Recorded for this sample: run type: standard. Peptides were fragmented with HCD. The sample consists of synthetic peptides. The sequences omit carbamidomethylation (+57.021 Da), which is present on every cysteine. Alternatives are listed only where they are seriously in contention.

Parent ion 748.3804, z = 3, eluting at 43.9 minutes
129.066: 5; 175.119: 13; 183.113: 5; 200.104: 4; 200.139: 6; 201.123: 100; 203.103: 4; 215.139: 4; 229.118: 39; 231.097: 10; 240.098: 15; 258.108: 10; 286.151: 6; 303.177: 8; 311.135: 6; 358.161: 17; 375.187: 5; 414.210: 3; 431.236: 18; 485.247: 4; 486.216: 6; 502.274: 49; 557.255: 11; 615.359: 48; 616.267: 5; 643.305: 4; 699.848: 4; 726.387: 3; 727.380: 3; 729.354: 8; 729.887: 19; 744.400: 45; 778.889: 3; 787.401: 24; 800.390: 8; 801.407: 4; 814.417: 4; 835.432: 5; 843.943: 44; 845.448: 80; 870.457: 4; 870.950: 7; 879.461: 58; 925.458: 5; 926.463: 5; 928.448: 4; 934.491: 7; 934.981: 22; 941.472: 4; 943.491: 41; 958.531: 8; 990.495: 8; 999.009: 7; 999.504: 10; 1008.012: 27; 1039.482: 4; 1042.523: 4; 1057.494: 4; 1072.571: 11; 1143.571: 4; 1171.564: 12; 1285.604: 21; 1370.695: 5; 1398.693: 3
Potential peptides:
* DLEQALDRTENITEIAQQR [99%]
PTMs: none | Molecular formula: C92H155N29O36 | Precursor mass error: +0.2 ppm | Explained intensity: 91% | Precursor neutral mass: 2242.119 Da
Annotation: 175.119 [y(1)] | 200.104 [internal QA] | 201.123 [a(2)] | 203.103 [internal TE-CO] | 215.139 [internal IT] | 229.118 [b(2)] | 231.097 [internal TE] | 240.098 [internal EQ-H2O] | 258.108 [internal EQ] | 286.151 [y(2)-NH3] | 303.177 [y(2)] | 358.161 [b(3)] | 414.210 [y(3)-NH3] | 431.236 [y(3)] | 485.247 [y(4)-NH3] | 486.216 [b(4)] | 502.274 [y(4)] | 557.255 [b(5)] | 615.359 [y(5)] | 643.305 [b(11) 2+] | 699.848 [b(12) 2+] | 726.387 [y(6)-H2O] | 727.380 [y(6)-NH3] | 729.887 [y(12) 2+] | 744.400 [y(6)] | 778.889 [y(13)-NH3 2+] | 787.401 [y(13) 2+] | 835.432 [y(14)-NH3 2+] | 843.943 [y(14) 2+] | 845.448 [y(7)] | 870.457 [y(15)-H2O 2+] | 870.950 [y(15)-NH3 2+] | 879.461 [y(15) 2+] | 934.491 [y(16)-H2O 2+] | 934.981 [y(16)-NH3 2+] | 941.472 [b(8)] | 943.491 [y(16) 2+] | 958.531 [y(8)] | 999.009 [y(17)-H2O 2+] | 999.504 [y(17)-NH3 2+] | 1008.012 [y(17) 2+] | 1042.523 [b(9)] | 1072.571 [y(9)] | 1143.571 [a(10)] | 1171.564 [b(10)] | 1285.604 [b(11)] | 1370.695 [a(12)] | 1398.693 [b(12)]